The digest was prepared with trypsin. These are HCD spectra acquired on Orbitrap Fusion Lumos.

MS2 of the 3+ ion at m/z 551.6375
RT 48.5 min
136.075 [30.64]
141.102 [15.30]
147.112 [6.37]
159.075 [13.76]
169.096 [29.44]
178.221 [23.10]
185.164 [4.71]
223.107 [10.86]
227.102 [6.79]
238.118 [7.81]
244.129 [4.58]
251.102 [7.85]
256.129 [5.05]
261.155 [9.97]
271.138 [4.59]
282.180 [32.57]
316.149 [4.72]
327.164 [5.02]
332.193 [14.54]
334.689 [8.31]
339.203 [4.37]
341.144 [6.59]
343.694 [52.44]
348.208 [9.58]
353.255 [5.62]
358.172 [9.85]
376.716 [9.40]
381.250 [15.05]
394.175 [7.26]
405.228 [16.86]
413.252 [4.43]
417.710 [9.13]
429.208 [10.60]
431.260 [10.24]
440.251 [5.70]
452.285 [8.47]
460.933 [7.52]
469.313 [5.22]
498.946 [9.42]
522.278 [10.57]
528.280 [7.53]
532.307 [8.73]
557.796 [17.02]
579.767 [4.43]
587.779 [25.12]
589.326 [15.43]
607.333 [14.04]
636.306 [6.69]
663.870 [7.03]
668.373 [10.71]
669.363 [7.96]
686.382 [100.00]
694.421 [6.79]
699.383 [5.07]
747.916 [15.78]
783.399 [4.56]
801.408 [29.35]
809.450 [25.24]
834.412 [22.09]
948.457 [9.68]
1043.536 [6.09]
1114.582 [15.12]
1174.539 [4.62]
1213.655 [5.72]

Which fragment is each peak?
147.112  y1
261.155  y2
332.193  y3
431.260  y4
532.307  y5
589.326  y6
686.382  y7
343.694  y7++
801.408  y8
1043.536  y9
522.278  y9++
1114.582  y10
557.796  y10++
1213.655  y11
607.333  y11++
663.870  y12++
699.383  y13++
747.916  y14++
498.946  y14+++
159.075  b2
256.129  b3
327.164  b4
440.251  b5
244.129  y2-NH3
413.252  y4-H2O
668.373  y7-H2O
669.363  y7-NH3
334.689  y7-H2O++
783.399  y8-H2O
238.118  b3-H2O
141.102  internal PA-CO
169.096  internal PA
282.180  internal PAL
358.172  internal K[+114.0429]D
381.250  internal PALV
429.208  internal AK[+114.0429]D
452.285  internal PALVA
694.421  internal PALVAK[+114.0429]

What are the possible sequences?
1. ASPALVAK[+114.0429]DPGTVANK [99%]